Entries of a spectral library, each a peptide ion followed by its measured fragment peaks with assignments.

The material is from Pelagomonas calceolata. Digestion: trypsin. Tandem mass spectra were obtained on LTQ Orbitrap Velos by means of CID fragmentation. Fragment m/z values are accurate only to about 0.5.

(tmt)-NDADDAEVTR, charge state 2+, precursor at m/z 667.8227
230.05   119
248.09   143
344.31   125 b1
375.23   233 y3
459.21   541 b2
460.27   110 b2 isotope
573.11   125
575.27   1000 y5
576.27   255 y5 isotope
577.64   216
581.67   145
594.56   115
601.56   176
604.85   118
611.07   274
614.65   190
621.98   181
623.45   308
627.13   124
628.34   110
630.87   168
632.16   608
634.56   164
635.39   155
636.10   140
636.96   261
640.78   124
645.33   153 b4
690.36   348 y6
691.30   176 y6 isotope
760.36   915 b5
761.34   272 b5 isotope
833.57   133
876.43   330 y8
877.44   144 y8 isotope
960.49   281 b7
961.46   117 b7 isotope
1177.59   237
1178.60   182
1179.60   114
ID confidence: 99%

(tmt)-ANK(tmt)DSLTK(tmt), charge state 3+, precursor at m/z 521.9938
230.15   191
231.12   40
372.69   56
376.46   80 y1
386.99   51 b3^2+
395.67   73
408.51   52
444.28   868 b4^2+
445.01   266
473.02   59
477.39   113 y2
478.33   53
485.71   43
488.18   103 b5^2+
490.14   41
531.02   42
544.61   54 b6^2+
573.26   44
575.45   50 y6^2+
586.60   40
590.45   53 y3
603.96   139
632.44   92 y7^2+
659.31   44
668.15   220
677.46   344 y4
678.57   130 y4 isotope
684.26   50
694.88   183
695.60   57
696.41   73
697.50   42
702.80   62
703.41   236
704.03   1000
704.84   837
705.79   339
706.55   51
730.56   77
1249.91   57
ID confidence: 99%

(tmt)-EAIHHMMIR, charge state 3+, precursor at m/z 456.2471
175.04   63 y1
193.04   38
230.10   40
269.09   55
307.16   47
326.77   53
339.34   36
340.69   95 b4^2+
344.36   1000 y5^2+
359.22   40 b1
387.50   58
395.38   173
400.24   35 b5-H2O^2+
403.58   38
409.38   256 b5^2+
412.75   129 y6^2+
413.92   166
419.23   251 y3
420.29   93 y3 isotope
430.21   139 b2
431.27   34 b2 isotope
474.80   109 b6^2+
513.41   37
515.33   48 a3
540.52   112 b7^2+
543.34   420 b3
544.35   125 b3 isotope
550.28   609 y4
551.23   190 y4 isotope
552.27   57
569.83   49
597.03   60 b8^2+
605.36   191
606.40   79
607.38   41
652.44   84
680.38   489 b4
681.37   162 b4 isotope
687.36   221 y5
688.35   79 y5 isotope
ID confidence: 99%

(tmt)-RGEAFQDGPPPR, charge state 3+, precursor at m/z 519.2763
175.04   97 y1
230.12   96
272.17   139 y2
272.95   98
286.62   120
369.30   109 y3
381.98   249
395.64   134
404.58   166
409.22   113
429.09   1000
445.80   194
446.46   117
460.01   682 b6^2+
463.21   140
466.26   278 y4
467.26   97 y4 isotope
468.37   398
481.31   273
486.95   198
490.43   91
523.30   498 y5
524.25   240
537.24   114
545.98   512 b8^2+
555.37   103
564.24   129
565.14   133
594.36   163 b9^2+
618.31   127
626.33   259 b4-NH3
627.54   120
638.35   173 y6
641.95   263
642.66   111
643.30   202 b4 or b10^2+
700.19   308
701.39   361
749.33   93 y7-NH3
769.53   107
ID confidence: 99%

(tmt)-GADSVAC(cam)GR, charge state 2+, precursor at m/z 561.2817
230.09   123
287.17   64 b1
330.29   54 a2
345.21   58
358.22   103 b2
375.18   134 y3-NH3
376.19   46 y3-NH3 isotope
401.31   66
446.22   69 y4-NH3
463.19   50 y4
472.28   56
473.28   1000 b3
474.22   207 b3 isotope
487.39   61
507.06   105
516.02   308
524.85   47
525.99   45
530.49   84
532.05   99
629.40   64
631.39   128 y6-H2O or a5
649.36   907 y6
650.34   238 y6 isotope
659.41   271 b5
660.38   57 b5 isotope
730.45   297 b6
731.47   85 b6 isotope
764.45   60 y7
890.56   95 b7
892.43   92
893.42   57
946.47   55
947.55   88 b8
963.53   164
964.52   273
965.54   273
966.54   188
967.50   144
968.57   53
ID confidence: 99%